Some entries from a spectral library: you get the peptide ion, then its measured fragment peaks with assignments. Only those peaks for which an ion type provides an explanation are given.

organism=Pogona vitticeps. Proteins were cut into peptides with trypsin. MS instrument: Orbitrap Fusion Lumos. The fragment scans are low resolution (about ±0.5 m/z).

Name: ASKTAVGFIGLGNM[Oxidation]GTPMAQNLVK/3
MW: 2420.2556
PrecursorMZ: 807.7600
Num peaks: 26
601.58 4 y5
615.51 5 b7
655.62 10 y6-17
660.61 3 y12^2
672.81 15 y6
744.59 6 b8-18
762.68 11 b8
786.63 4 y7-17
803.65 10 y7
830.71 5 y16^2
857.64 6 b9-18
875.68 11 b9 or b18^2
883.63 8 y8-17
900.71 100 y8
914.69 5 b10-18
932.65 11 b10 or y18^2
1001.68 10 y9
1027.74 4 b11-18
1040.69 8 y10-18
1045.73 8 b11
1058.68 27 y10
1102.69 5 b12
1205.68 6 y11
1216.72 6 b13
1319.71 4 y12
1376.71 9 y13
Match confidence: 0.99